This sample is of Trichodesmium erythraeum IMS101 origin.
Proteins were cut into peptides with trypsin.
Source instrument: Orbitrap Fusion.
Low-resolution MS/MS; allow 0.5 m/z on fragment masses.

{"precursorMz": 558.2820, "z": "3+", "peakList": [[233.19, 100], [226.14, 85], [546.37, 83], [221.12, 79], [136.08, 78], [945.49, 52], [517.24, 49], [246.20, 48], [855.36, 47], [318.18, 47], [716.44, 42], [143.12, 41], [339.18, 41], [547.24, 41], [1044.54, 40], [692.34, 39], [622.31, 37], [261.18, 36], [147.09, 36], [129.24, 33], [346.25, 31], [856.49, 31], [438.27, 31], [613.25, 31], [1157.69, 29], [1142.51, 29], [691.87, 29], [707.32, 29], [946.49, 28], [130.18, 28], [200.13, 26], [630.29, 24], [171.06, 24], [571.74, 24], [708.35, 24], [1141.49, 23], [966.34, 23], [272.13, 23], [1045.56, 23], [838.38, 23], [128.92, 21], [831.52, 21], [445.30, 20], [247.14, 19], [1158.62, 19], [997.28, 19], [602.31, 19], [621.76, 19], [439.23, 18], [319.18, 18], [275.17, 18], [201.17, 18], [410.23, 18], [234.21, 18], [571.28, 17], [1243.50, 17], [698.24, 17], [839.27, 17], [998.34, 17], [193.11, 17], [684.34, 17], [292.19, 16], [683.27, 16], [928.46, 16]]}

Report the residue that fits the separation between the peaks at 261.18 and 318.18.
The step is 57.00; glycine (G) has residue mass 57.02 and matches it.

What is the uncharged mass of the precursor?
It comes to 1671.824 Da, via (m/z − 1.00728) × 3.

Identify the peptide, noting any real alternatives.
1) LFGLTGTQGNHGEDVK: 0.99

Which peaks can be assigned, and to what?
147.09: y1; 233.19: a2; 246.20: y2; 261.18: b2; 318.18: b3; 438.27: b9 2+; 547.24: y5; 571.74: y11 2+; 621.76: y12 2+; 684.34: y6; 707.32: y14 2+; 838.38: y8-NH3; 855.36: y8; 856.49: y8 isotope; 1141.49: y11

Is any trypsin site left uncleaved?
None.

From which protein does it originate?
Uncharacterized protein (Tery_1943, Q113X7), residues 102 to 117.

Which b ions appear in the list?
b2, b3 and b9.